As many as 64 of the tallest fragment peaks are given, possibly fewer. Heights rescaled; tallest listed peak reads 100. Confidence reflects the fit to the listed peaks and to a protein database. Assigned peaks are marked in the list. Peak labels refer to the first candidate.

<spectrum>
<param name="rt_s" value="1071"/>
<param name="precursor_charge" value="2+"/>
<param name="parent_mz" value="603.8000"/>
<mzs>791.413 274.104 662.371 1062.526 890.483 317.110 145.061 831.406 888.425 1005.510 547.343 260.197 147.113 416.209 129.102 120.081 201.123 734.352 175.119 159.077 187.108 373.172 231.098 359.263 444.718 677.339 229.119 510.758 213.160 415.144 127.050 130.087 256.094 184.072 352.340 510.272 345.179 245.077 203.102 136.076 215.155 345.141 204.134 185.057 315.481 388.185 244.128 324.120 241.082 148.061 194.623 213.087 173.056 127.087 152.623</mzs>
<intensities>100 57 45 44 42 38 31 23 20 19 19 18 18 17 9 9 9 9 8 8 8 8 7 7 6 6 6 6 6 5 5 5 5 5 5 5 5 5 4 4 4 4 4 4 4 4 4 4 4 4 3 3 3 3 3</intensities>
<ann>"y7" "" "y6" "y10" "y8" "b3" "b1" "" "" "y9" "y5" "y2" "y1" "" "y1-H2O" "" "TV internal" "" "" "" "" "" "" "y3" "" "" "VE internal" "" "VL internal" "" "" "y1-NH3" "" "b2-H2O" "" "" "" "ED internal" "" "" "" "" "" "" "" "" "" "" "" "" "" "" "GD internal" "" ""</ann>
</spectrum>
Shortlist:
  (carb)-TGDVEDSTVLK 99%
Chemical formula: C49H83N13O22 | Theoretical neutral mass: 1205.5776 Da | Mass error: +6.5 ppm | Bond coverage: 9 of 10 | Protein: FAS-associated factor 1 (FAF1, Q9UNN5) | Order not fixed by the main ion series: S7-T8

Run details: Species sampled: Homo sapiens. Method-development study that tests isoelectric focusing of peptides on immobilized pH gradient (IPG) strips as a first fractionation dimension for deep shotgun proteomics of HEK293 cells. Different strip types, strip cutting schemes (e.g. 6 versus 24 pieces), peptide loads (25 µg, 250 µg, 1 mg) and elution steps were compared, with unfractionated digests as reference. The proteins had been digested by trypsin. The experiment used HCD for fragmentation.